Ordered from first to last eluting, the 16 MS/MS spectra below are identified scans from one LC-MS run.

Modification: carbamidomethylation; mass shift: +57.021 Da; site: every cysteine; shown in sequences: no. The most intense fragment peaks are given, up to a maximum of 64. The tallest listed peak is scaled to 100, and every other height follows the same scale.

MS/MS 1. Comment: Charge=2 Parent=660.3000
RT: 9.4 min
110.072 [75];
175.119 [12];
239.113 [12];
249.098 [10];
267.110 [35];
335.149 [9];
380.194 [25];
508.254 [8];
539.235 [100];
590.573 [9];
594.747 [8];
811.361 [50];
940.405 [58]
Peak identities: Imm-H at 110.072, y1 at 175.119, int EH-CO at 239.113, int EH-H2O at 249.098, int EH at 267.110, b3 at 380.194, y4 at 508.254, y9++ at 539.235, y10-H2O++ at 594.747, y7 at 811.361, y8 at 940.405
Top candidate: LEHESSEMTTR (firm)
Chemical formula: C52H86N16O22S; Bonds covered: 5 of 10; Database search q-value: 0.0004; Measured neutral mass: 1318.585 Da; Residues whose order the peaks leave open: L1-E2, S5-E7, M8-T10

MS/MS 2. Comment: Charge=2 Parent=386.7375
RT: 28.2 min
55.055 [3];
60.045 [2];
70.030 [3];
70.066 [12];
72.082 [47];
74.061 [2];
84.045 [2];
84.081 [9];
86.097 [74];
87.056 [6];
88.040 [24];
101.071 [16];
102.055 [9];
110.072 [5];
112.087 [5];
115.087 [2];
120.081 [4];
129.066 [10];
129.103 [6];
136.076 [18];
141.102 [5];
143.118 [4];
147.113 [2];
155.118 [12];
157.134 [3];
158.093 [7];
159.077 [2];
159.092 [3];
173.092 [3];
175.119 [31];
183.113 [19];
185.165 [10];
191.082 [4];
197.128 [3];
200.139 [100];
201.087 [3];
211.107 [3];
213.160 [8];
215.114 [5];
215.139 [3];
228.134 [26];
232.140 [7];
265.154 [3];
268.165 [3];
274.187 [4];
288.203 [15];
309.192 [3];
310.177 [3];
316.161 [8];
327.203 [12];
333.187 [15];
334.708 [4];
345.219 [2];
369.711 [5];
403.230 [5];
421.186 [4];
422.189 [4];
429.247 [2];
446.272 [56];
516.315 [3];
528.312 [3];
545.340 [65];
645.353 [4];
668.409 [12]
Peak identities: Imm-V at 72.082, Imm-T at 74.061, Imm-L/I at 86.097, a1 at 87.056, Imm-R-NH3 at 112.087, y1-NH3 at 158.093, int TG at 159.077, y1 at 175.119, int LV-CO at 185.165, int LT-H2O at 197.128, a2 at 200.139, b2-NH3 at 211.107, int LV at 213.160, y2-NH3 at 215.114, int LT at 215.139, b2 at 228.134, y2 at 232.140, b3-H2O at 309.192, b3-NH3 at 310.177, y3-NH3 at 316.161, b3 at 327.203, y3 at 333.187, y4-NH3 at 429.247, y4 at 446.272, y5-NH3 at 528.312, y5 at 545.340
Top candidate: NLVLTGR (firm)
Chemical formula: C33H61N11O10; Bonds covered: 5 of 6; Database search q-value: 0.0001; Measured neutral mass: 771.460 Da; Residues whose order the peaks leave open: N1-L2

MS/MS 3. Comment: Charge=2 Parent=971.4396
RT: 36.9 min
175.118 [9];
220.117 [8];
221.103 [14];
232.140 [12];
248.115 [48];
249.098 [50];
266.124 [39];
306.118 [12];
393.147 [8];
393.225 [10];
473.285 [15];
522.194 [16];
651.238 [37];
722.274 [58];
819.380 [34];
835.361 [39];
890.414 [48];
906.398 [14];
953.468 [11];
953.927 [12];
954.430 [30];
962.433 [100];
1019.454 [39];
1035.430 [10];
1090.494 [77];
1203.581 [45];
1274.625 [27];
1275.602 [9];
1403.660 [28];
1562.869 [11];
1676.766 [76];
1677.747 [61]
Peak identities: y1 at 175.118, y2 at 232.140, b2-H2O at 248.115, b2-NH3 at 249.098, b2 at 266.124, b3-NH3 at 306.118, b4-NH3 at 393.147, y5 at 473.285, b5-NH3 at 522.194, b6-NH3 at 651.238, b7-NH3 at 722.274, y8 at 819.380, b8-NH3 at 835.361, y9 at 890.414, b9-NH3 at 906.398, precursor-H2O++ at 962.433, y10 at 1019.454, b10-NH3 at 1035.430, y11 at 1090.494, y12 at 1203.581, y13 at 1274.625, y14 at 1403.660, y17 at 1676.766
Top candidate: QHGSEEALAEAGCEGLAGR (firm)
Chemical formula: C77H124N26O31S; Bonds covered: 11 of 18; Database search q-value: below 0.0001; Measured neutral mass: 1940.865 Da; Residues whose order the peaks leave open: Q1-H2, G3-E5, G12-E14, G15-A17

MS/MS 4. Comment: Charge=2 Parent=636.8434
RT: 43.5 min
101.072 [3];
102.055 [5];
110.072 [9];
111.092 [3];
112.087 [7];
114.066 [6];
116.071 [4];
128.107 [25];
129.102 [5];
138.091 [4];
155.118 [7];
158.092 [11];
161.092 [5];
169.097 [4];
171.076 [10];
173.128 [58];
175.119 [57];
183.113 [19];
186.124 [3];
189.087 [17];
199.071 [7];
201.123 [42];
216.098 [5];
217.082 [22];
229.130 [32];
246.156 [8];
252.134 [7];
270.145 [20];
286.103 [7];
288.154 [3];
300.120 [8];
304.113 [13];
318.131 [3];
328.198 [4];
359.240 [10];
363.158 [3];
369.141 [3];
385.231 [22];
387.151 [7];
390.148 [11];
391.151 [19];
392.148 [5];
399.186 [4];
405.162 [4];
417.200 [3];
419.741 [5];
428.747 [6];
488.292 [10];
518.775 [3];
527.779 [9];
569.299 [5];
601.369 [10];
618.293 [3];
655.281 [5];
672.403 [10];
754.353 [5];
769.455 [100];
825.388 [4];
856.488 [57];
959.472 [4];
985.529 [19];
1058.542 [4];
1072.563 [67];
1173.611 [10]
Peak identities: Imm-E at 102.055, Imm-R-NH3 at 112.087, y1-NH3 at 158.092, int TS-CO at 161.092, int PA at 169.097, int TS-H2O at 171.076, a2 at 173.128, y1 at 175.119, b2-H2O at 183.113, int TS at 189.087, int SE-H2O at 199.071, b2 at 201.123, int SE at 217.082, y2-NH3 at 229.130, y2 at 246.156, b3-H2O at 270.145, int SES-H2O at 286.103, b3 at 288.154, int TSE-H2O at 300.120, int SES at 304.113, int TSE at 318.131, y3 at 359.240, y7++ at 385.231, b4-H2O at 399.186, int TSES at 405.162, b4 at 417.200, y8-H2O++ at 419.741, y8++ at 428.747, y10-H2O++ at 527.779, y5 at 601.369, y6 at 672.403, y7 at 769.455, y8 at 856.488, y9 at 985.529, y10 at 1072.563, y11 at 1173.611
Top candidate: VTSESPALELAR (firm)
Chemical formula: C54H93N15O20; Bonds covered: 10 of 11; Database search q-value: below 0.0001; Measured neutral mass: 1271.672 Da; Residues whose order the peaks leave open: L8-E9

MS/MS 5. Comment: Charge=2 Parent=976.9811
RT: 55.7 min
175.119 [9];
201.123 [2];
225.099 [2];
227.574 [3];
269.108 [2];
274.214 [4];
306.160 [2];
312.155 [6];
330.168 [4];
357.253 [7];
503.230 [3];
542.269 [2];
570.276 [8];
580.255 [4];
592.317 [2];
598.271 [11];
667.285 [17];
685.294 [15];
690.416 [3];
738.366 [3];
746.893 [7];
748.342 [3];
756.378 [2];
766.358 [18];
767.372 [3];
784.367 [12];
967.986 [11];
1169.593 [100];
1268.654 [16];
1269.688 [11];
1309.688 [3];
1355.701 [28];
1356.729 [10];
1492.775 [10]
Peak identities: y1 at 175.119, int SL at 201.123, int HS at 225.099, int MH at 269.108, b3-H2O at 312.155, b3 at 330.168, a5 at 570.276, b5-H2O at 580.255, b5 at 598.271, b6-H2O at 667.285, b6 at 685.294, y13-NH3++ at 738.366, y13++ at 746.893, a7 at 756.378, b7-H2O at 766.358, b7 at 784.367, precursor-H2O++ at 967.986, y10 at 1169.593, y11 at 1268.654, y12 at 1355.701, y13 at 1492.775
Top candidate: ESLMHSVPYYTTVQAAR (good)
Chemical formula: C86H133N23O27S; Bonds covered: 6 of 16; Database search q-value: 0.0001; Measured neutral mass: 1951.948 Da; Residues whose order the peaks leave open: E1-L3, P8-A16

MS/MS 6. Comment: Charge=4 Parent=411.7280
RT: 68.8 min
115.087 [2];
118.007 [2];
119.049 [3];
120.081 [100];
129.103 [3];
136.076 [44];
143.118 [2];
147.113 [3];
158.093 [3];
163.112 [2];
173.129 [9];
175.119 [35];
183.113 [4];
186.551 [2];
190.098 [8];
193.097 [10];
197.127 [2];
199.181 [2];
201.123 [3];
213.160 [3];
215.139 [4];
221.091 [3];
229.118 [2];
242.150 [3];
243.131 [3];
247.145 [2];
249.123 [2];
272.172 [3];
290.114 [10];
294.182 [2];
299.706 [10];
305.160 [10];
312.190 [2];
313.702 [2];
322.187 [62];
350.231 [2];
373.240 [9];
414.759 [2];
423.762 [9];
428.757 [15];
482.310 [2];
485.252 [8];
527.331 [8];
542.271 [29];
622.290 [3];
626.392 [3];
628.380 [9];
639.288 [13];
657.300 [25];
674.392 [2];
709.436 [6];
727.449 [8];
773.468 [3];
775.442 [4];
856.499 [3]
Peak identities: Imm-F at 120.081, Imm-Y at 136.076, y1-NH3 at 158.093, y1 at 175.119, int GY-CO at 193.097, int TL-H2O at 197.127, int EV-CO at 201.123, int TL at 215.139, int GY at 221.091, int EV at 229.118, y3++ at 243.131, int VF at 247.145, int FT at 249.123, y2-NH3 at 305.160, b5++ at 313.702, y2 at 322.187, b7-H2O++ at 428.757, y3 at 485.252, b4 at 527.331, y4 at 542.271, b5 at 626.392, y5-H2O at 639.288, y5 at 657.300, b6 at 773.468, b7-H2O at 856.499
Top candidate: RKLEVFTLDGYFR (firm)
Chemical formula: C77H118N20O20; Bonds covered: 8 of 12; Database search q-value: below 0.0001; Measured neutral mass: 1642.883 Da; Residues whose order the peaks leave open: R1-E4, T7-L8

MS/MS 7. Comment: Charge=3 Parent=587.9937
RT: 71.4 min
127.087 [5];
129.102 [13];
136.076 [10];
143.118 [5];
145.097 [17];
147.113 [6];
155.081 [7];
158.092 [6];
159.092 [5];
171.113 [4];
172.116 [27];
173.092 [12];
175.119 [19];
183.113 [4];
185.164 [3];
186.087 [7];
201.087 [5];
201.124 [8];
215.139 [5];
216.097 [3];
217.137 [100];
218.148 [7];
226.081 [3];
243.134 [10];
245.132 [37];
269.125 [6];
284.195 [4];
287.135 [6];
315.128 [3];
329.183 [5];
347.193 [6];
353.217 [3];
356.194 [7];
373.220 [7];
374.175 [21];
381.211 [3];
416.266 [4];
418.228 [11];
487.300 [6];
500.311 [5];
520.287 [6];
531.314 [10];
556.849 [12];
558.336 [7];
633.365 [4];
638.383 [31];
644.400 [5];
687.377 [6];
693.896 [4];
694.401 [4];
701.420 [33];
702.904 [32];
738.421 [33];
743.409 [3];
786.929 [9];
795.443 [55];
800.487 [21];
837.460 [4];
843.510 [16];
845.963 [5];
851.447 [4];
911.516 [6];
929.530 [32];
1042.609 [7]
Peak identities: Imm-Y at 136.076, a2 at 145.097, b2-H2O at 155.081, y1-NH3 at 158.092, b2 at 173.092, y1 at 175.119, int NA at 186.087, int AE at 201.087, int TN at 216.097, b3-H2O at 269.125, b3 at 287.135, int NAE at 315.128, y3-NH3 at 356.194, y3 at 373.220, y8++ at 500.311, y4 at 520.287, y9++ at 556.849, y10++ at 638.383, y11-H2O++ at 693.896, y11-H2O++ isotope at 694.401, y11++ at 702.904, y12++ at 738.421, y13-NH3++ at 786.929, y13++ at 795.443, y14-NH3++ at 837.460, y7 at 843.510, y14++ at 845.963
Top candidate: ATNAEYLRPILFPTR (firm)
Chemical formula: C81H128N22O22; Bonds covered: 11 of 14; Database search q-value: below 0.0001; Measured neutral mass: 1760.959 Da; Residues whose order the peaks leave open: P9-L11, P13-T14
Likely also present: MLEVGLLAEAK (2+, m/z 587.33): y1 at 147.113, y2 at 218.148, b2 at 245.132, y3 at 347.193, b3 at 374.175, y4 at 418.228, y5 at 531.314, y6 at 644.400, y7 at 701.420, y8 at 800.487, y9 at 929.530, y10 at 1042.609

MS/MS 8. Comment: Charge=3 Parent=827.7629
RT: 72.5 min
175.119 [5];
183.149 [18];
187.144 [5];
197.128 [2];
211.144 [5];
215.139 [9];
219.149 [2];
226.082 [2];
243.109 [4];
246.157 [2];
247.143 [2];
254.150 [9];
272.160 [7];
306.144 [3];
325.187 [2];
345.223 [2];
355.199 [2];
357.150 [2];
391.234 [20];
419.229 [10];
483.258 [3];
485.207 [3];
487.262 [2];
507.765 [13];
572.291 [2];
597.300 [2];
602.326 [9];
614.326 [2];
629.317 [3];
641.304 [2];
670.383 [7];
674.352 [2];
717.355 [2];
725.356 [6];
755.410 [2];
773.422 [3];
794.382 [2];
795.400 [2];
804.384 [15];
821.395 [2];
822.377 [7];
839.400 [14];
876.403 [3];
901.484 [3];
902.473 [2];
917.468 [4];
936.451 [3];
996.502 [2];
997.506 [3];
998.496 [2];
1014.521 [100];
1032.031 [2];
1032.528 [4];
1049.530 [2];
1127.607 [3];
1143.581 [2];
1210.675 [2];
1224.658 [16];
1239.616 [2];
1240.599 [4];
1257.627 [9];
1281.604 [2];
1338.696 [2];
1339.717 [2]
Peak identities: y1 at 175.119, int PL-CO at 183.149, a2 at 187.144, b2-H2O at 197.128, int PL at 211.144, b2 at 215.139, int QN at 243.109, y2 at 246.157, b3-H2O at 254.150, b3 at 272.160, int TGF at 306.144, int NPL at 325.187, y3 at 345.223, int PGTV at 355.199, int NQN at 357.150, a4 at 391.234, b4 at 419.229, int PGTVQ at 483.258, int QNQN at 485.207, y9++ at 507.765, int PGTVQN at 597.300, y5 at 602.326, b7 at 674.352, y6 at 717.355, b8-H2O at 755.410, b8 at 773.422, y7 at 804.384, b9 at 901.484, y8 at 917.468, b10-H2O at 997.506, b10-NH3 at 998.496, y9 at 1014.521, y19++ at 1032.031, y19++ isotope at 1032.528, y10 at 1127.607, b11 at 1143.581, y11 at 1224.658, b12-H2O at 1239.616, b12-NH3 at 1240.599, b12 at 1257.627, y12 at 1338.696
Top candidate: ITGFPGTVQNQNPLPISDQEVAR (firm)
Chemical formula: C108H173N31O36; Bonds covered: 17 of 22; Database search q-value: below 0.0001; Measured neutral mass: 2480.267 Da; Residues whose order the peaks leave open: I1-T2, P5-T7, N10-Q11, Q19-E20

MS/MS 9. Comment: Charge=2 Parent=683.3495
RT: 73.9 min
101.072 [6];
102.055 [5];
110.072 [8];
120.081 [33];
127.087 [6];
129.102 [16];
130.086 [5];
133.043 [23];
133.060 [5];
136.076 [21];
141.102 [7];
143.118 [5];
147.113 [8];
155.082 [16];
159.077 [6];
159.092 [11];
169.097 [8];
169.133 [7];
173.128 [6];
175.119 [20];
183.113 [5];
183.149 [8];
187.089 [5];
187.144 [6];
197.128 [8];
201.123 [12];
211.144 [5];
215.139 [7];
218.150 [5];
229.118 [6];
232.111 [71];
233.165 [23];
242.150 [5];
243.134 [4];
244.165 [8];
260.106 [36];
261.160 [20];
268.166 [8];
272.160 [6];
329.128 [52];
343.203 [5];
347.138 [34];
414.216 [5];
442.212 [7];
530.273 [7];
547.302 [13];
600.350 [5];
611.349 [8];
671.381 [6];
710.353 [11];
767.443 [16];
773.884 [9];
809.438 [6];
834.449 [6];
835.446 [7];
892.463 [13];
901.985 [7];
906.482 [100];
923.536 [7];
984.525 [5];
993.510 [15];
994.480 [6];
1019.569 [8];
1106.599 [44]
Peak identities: Imm-Q at 101.072, Imm-F at 120.081, a1 at 133.043, Imm-Y at 136.076, int PV-CO at 169.133, int SL-CO at 173.128, y1 at 175.119, int SL-H2O at 183.113, int LP-CO at 183.149, int PV at 197.128, int SL at 201.123, int LP at 211.144, a2 at 232.111, b2 at 260.106, b3-H2O at 329.128, b3 at 347.138, b4-H2O at 442.212, y4-NH3 at 530.273, y4 at 547.302, y6 at 809.438, y7 at 906.482, y8 at 1019.569, y9 at 1106.599
Top candidate: CVSLPVYPFQR (good)
Chemical formula: C63H96N16O16S; Bonds covered: 6 of 10; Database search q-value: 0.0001; Measured neutral mass: 1364.684 Da; Residues whose order the peaks leave open: C1-V2, V6-Y7, P8-Q10

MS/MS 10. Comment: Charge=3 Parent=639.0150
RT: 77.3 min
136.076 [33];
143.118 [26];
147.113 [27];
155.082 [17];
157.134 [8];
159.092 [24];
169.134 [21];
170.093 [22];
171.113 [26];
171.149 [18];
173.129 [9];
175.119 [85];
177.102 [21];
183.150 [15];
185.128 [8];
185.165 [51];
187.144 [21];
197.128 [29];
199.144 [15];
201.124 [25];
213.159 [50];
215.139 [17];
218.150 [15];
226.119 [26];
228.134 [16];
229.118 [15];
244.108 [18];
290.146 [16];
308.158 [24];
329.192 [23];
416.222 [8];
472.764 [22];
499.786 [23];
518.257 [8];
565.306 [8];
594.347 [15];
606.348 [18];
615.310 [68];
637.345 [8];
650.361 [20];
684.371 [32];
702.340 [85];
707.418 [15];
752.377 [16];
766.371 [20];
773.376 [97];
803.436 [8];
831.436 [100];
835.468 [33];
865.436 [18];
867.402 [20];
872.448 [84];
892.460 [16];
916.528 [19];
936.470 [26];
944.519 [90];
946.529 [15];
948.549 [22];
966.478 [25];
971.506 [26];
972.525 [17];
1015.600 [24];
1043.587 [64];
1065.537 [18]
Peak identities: int VA-CO at 143.118, int PV-CO at 169.134, int VA at 171.113, int VV-CO at 171.149, y1 at 175.119, int LV-CO at 185.165, int PV at 197.128, int VV at 199.144, int EV-CO at 201.124, int LV at 213.159, int EV at 229.118, y2 at 290.146, y5++ at 308.158, b7++ at 416.222, b8++ at 472.764, y4 at 518.257, y5 at 615.310, b6 at 684.371, y6 at 702.340, y7 at 773.376, a7 at 803.436, b7 at 831.436, y8 at 872.448, a8 at 916.528, b8 at 944.519, a9 at 1015.600, b9 at 1043.587
Top candidate: LRDEVAFLVVASPVEDR (firm)
Chemical formula: C85H139N23O27; Bonds covered: 10 of 16; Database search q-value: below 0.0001; Measured neutral mass: 1914.023 Da; Residues whose order the peaks leave open: L1-A6, V14-E15

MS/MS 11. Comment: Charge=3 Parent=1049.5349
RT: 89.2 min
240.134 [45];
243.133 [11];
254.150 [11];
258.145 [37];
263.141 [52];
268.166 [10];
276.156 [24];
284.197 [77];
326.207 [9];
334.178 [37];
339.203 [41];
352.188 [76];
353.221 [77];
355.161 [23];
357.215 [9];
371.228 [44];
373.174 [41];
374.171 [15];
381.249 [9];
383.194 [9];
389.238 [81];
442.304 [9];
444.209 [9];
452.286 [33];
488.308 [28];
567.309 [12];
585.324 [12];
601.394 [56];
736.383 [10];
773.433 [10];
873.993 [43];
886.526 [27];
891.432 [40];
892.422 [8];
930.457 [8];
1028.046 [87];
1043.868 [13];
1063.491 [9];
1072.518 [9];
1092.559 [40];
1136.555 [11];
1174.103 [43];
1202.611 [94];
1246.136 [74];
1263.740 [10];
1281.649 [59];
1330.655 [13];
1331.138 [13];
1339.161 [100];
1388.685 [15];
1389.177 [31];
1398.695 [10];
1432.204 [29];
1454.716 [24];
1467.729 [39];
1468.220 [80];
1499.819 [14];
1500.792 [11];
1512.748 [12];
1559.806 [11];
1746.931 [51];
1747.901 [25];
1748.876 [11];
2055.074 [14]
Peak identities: int LE at 243.133, y2-H2O at 258.145, y2 at 276.156, b3 at 284.197, b4-H2O at 353.221, b4 at 371.228, int ASVD at 373.174, y3 at 389.238, b5-H2O at 452.286, y4 at 488.308, b6-H2O at 567.309, b6 at 585.324, y5 at 601.394, y7 at 773.433, y8 at 886.526, y19++ at 1028.046, precursor-NH3+++ at 1043.868, y20++ at 1092.559, y21++ at 1174.103, y22++ at 1202.611, y23++ at 1246.136, y24++ at 1281.649, y25-NH3++ at 1330.655, y25++ at 1339.161, y26++ at 1388.685, y26++ isotope at 1389.177, y27++ at 1432.204, y28++ at 1467.729, y28++ isotope at 1468.220, y14 at 1499.819, y19 at 2055.074
Top candidate: VIASVDASGYEPLMVDRPASSDLGDLVLEK (firm)
Chemical formula: C137H224N34O48S; Bonds covered: 17 of 29; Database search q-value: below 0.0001; Measured neutral mass: 3145.583 Da; Residues whose order the peaks leave open: V1-I2, P12-D16, R17-D22, G24-D25, E29-K30

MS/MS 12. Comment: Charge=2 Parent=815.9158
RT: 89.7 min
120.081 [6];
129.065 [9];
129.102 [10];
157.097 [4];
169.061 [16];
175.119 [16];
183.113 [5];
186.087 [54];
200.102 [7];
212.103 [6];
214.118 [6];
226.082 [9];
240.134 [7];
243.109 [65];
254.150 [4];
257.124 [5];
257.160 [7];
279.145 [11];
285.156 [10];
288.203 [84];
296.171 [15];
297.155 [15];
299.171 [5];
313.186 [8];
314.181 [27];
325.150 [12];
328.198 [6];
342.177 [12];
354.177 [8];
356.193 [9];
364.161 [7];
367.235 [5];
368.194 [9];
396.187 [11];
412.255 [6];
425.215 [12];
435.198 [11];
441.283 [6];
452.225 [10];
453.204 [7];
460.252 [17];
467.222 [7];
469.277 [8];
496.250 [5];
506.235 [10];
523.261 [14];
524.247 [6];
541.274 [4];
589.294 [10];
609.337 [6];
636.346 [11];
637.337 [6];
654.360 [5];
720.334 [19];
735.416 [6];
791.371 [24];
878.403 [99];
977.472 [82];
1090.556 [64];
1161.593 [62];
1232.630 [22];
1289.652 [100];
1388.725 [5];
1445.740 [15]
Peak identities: int GA at 129.065, int GV-CO at 129.102, int GV at 157.097, b2-NH3 at 169.061, y1 at 175.119, b2 at 186.087, int GAA at 200.102, int GVG at 214.118, b3-NH3 at 226.082, b3 at 243.109, int QGV at 285.156, y2 at 288.203, int VGAA at 299.171, int GAAL at 313.186, a4 at 314.181, b4-NH3 at 325.150, b4 at 342.177, b6-H2O at 452.225, y4 at 460.252, b7-H2O at 523.261, b7-NH3 at 524.247, b7 at 541.274, y5 at 589.294, b8-H2O at 636.346, b8 at 654.360, y6 at 720.334, b9-H2O at 735.416, y7 at 791.371, y8 at 878.403, y9 at 977.472, y10 at 1090.556, y11 at 1161.593, y12 at 1232.630, y13 at 1289.652, y14 at 1388.725, y15 at 1445.740
Top candidate: GQGVGAALVSAMEGDLR (firm)
Chemical formula: C67H115N21O24S; Bonds covered: 14 of 16; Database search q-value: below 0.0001; Measured neutral mass: 1629.817 Da; Residues whose order the peaks leave open: G1-Q2, G14-D15

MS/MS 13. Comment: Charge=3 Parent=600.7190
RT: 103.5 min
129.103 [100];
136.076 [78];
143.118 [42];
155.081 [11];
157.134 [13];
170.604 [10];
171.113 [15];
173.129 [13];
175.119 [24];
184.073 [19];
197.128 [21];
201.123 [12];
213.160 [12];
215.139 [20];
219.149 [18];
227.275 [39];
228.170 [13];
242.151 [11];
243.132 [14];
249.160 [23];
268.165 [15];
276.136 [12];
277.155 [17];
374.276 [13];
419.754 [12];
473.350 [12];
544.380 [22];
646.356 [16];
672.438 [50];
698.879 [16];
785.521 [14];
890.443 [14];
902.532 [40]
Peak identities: y1-H2O at 129.103, Imm-Y at 136.076, y2-H2O at 228.170, a2 at 249.160, b2 at 277.155, y3 at 374.276, y5 at 544.380, y6 at 672.438, y7 at 785.521, b8 at 902.532
Top candidate: IYVKDVLALLQAVKVK (good)
Chemical formula: C86H150N20O21; Bonds covered: 6 of 15; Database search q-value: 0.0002; Measured neutral mass: 1799.135 Da; Residues whose order the peaks leave open: I1-Y2, V3-A8, A12-V13, K14-K16

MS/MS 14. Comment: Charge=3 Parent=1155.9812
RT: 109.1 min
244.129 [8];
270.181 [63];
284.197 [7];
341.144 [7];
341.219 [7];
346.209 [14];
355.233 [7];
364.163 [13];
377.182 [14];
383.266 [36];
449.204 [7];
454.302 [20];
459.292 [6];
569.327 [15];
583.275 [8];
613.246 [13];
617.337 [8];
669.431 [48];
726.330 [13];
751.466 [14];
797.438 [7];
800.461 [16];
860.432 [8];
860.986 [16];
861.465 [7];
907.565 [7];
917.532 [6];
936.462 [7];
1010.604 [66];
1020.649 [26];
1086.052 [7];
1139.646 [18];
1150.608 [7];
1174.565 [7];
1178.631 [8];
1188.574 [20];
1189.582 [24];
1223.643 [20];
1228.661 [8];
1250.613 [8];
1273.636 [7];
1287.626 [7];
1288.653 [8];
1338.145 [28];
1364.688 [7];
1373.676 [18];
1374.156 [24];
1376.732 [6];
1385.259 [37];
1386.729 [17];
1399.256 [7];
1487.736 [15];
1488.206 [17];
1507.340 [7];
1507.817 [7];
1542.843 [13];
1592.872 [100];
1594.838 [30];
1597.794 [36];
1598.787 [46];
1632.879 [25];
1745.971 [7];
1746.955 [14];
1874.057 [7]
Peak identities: int DK at 244.129, b3 at 270.181, int VLA at 284.197, int PEN at 341.144, y3 at 346.209, int LLQ at 355.233, b4 at 383.266, b5 at 454.302, y4 at 459.292, b6 at 569.327, int PENLE at 583.275, y6 at 669.431, y7 at 800.461, y15++ at 860.986, b9 at 907.565, y16++ at 917.532, y9 at 1010.604, b10 at 1020.649, y10 at 1139.646, y22++ at 1223.643, b23++ at 1228.661, y25-NH3++ at 1376.732, y25++ at 1385.259, b26++ at 1399.256, y14 at 1592.872, b16 at 1632.879, b17 at 1745.971, b18 at 1874.057
Top candidate: AVVLADKPLLGPDDLDLKPENLEPIMPLLQAK (firm)
Chemical formula: C158H265N37O47S; Bonds covered: 16 of 31; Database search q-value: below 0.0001; Measured neutral mass: 3464.922 Da; Residues whose order the peaks leave open: A1-V3, P8-L9, G11-D16, P19-L22, P24-I25, P27-L28, Q30-K32

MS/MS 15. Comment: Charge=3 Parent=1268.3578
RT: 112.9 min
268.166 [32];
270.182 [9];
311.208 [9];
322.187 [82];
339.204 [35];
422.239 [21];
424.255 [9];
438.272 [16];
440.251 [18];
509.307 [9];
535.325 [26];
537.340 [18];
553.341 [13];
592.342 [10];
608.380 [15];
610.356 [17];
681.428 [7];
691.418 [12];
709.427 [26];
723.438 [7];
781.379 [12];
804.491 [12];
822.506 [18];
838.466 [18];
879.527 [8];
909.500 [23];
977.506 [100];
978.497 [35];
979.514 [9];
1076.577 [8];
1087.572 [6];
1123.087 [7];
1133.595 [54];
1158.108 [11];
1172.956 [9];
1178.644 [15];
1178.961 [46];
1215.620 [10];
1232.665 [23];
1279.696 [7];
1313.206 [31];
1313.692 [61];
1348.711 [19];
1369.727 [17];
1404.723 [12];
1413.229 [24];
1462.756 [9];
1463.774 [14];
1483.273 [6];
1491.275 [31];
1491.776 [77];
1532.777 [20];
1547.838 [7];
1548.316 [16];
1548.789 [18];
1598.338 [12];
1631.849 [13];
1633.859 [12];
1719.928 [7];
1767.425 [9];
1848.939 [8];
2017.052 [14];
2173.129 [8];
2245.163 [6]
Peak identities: int PGL at 268.166, b3 at 270.182, y2 at 322.187, int PGLA at 339.204, b5 at 424.255, int PGLAT at 440.251, b6 at 537.340, b7 at 608.380, a8 at 681.428, b8-H2O at 691.418, b8 at 709.427, y7 at 781.379, b9-H2O at 804.491, b9 at 822.506, b10 at 879.527, y9 at 977.506, y10 at 1076.577, y11 at 1133.595, y23++ at 1158.108, y12-NH3 at 1215.620, y12 at 1232.665, y26++ at 1313.206, y27++ at 1348.711, y13 at 1369.727, y28-NH3++ at 1404.723, y28++ at 1413.229, y29++ at 1462.756, y30++ at 1491.275, y30++ isotope at 1491.776, y14 at 1532.777, y31++ at 1547.838, y32++ at 1598.338, y15 at 1631.849, y33++ at 1633.859, y36++ at 1767.425, y19 at 2017.052, y21 at 2173.129
Top candidate: GLVPGLATLGVEAPVNAAGVSGQIVYHVGVPVGTSVDFR (firm)
Chemical formula: C172H276N46O51; Bonds covered: 22 of 38; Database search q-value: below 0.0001; Measured neutral mass: 3802.052 Da; Residues whose order the peaks leave open: G1-V3, P4-G5, P14-N16, G19-V20, S21-I24, P31-V32, G33-D37, F38-R39

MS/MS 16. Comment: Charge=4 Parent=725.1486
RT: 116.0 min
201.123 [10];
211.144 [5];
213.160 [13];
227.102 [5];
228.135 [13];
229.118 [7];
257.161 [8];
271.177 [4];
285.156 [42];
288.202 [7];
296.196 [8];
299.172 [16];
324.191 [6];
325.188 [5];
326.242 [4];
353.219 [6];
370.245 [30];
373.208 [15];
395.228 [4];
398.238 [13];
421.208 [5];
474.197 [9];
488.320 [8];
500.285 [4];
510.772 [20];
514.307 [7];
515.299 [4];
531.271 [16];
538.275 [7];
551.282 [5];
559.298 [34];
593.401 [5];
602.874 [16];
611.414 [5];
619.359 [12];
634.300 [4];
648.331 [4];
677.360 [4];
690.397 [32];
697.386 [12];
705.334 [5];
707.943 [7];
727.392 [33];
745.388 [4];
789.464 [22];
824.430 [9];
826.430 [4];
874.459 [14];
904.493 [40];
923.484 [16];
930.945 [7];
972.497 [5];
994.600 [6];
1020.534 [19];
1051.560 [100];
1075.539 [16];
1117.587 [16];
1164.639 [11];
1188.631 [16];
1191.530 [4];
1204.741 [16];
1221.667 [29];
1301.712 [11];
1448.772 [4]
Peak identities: b2 at 213.160, int PQV at 325.188, b3 at 326.242, y3 at 373.208, int PPPE at 421.208, int PNFD at 474.197, y9++ at 510.772, int PEPQV at 551.282, y10++ at 559.298, b6-H2O at 593.401, b6 at 611.414, int PPEPQV at 648.331, y6 at 697.386, y7 at 826.430, y8 at 923.484, y9 at 1020.534, y10 at 1117.587, y11 at 1188.631
Top candidate: LVLATLLALDNPNFDVAPPPEPQVPEK (good)
Chemical formula: C134H213N31O40; Bonds covered: 10 of 26; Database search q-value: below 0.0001; Measured neutral mass: 2896.565 Da; Residues whose order the peaks leave open: L1-V2, A4-L6, L7-V16, P22-V24, P25-K27

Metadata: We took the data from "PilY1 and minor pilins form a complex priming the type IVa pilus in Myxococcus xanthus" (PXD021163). Origin (species): Myxococcus xanthus DK 1622. The digest was prepared with trypsin. Instrument = Q Exactive.